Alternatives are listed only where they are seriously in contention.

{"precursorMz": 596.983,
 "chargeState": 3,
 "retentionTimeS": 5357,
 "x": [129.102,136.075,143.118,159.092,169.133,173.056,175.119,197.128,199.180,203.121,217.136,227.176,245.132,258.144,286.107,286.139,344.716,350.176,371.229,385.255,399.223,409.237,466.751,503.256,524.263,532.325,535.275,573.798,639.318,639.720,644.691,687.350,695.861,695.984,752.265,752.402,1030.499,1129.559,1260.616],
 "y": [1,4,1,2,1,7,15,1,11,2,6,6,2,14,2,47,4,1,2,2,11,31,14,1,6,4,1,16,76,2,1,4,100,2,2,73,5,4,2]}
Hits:
* DGLLIMVDDERFPLR, probability 99%
Modified residues: none; Calculated mass: 1787.9240 Da; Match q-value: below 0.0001; Source protein: Sulfate adenylyltransferase subunit 2 (cysD, A1BAB5); Protein positions: 229-243; Organism: Paracoccus denitrificans; Observed mass: 1787.927 Da; Stretches of unproven order: D1-G2, P13-L14
Marked peaks: 695.861 [y11^2], 639.318 [y10^2], 752.402 [y12^2], 286.139 [b3], 409.237 [y6^2], 573.798 [y9^2], 175.119 [y1], 258.144 [a3], 466.751 [y7^2], 399.223 [b4], 199.180 [LL-CO internal], 173.056 [b2], 217.136 [IM-CO internal], 227.176 [LL internal], 524.263 [y8^2], 1030.499 [y8-NH3], 344.716 [y5^2], 1129.559 [y9-NH3], 687.350 [y11-NH3^2], 532.325 [y4], 371.229 [a4], 385.255 [y3], 245.132 [IM internal]

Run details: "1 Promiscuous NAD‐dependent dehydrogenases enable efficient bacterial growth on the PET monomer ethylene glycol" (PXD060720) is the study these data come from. This one is from Paracoccus denitrificans SD1. Conditions of this sample: material: cells. Proteins were proteolysed with trypsin. Spectra were recorded on Orbitrap Exploris 480 using HCD fragmentation.